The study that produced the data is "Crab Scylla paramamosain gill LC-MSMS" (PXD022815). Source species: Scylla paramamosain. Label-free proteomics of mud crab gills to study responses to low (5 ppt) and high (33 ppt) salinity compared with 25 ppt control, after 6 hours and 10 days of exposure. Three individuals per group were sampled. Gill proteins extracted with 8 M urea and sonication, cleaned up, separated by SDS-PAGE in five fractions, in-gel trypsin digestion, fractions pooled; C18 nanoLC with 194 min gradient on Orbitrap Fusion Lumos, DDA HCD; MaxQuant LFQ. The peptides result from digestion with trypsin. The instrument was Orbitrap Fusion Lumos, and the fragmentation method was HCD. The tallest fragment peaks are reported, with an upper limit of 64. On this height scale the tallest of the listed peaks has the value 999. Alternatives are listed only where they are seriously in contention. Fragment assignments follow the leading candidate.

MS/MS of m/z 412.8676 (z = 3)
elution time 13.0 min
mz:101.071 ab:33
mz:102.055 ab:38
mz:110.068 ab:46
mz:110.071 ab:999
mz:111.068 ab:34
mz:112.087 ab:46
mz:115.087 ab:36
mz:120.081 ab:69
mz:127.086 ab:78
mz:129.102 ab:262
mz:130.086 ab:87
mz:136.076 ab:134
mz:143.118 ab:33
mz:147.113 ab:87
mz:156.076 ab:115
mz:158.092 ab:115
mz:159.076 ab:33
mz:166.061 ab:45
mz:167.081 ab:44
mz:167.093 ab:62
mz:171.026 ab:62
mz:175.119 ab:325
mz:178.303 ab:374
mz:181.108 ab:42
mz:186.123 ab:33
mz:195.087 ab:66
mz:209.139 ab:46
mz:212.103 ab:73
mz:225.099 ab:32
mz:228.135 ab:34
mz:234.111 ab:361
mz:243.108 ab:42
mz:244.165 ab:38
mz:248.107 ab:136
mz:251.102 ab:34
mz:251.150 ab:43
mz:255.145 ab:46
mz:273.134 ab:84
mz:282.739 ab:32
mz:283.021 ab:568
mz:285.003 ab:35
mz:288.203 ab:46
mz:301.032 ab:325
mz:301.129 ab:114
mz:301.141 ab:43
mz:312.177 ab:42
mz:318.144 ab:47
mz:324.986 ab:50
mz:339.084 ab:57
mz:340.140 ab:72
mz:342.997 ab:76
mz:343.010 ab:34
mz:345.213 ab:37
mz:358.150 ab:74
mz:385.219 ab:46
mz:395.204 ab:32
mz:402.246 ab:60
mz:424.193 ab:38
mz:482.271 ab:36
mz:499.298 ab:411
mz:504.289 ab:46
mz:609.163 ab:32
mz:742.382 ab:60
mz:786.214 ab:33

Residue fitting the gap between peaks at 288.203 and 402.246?
Gap of 114.043 observed, consistent with residue mass 114.043 for asparagine (N).

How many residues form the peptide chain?
Residue count: 11.

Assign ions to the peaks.
110.071 is immonium H, 112.087 is immonium R-17, 136.076 is immonium Y, 158.092 is y(1)-17, 167.093 is GH-28 internal, 175.119 is y(1), 195.087 is GH internal, 212.103 is PN internal, 228.135 is NL internal, 248.107 is b(4)^2, 273.134 is a(2), 288.203 is y(2), 301.129 is b(2), 340.140 is b(3)-18, 358.150 is b(3), 385.219 is y(3)-17, 402.246 is y(3), 482.271 is y(4)-17, 499.298 is y(4), 742.382 is y(7)

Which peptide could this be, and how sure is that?
HYGHAGDPNLR
How sure: 99%

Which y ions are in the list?
y1, y2, y3, y4 and y7.

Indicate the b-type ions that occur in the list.
b2, b3 and b4.

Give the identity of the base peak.
m/z 110.071 corresponds to immonium H, i.e. the immonium ion of histidine.

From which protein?
Xaa-Pro dipeptidase (O3P69_010800, A0AAW0TG08), residues 267 to 277.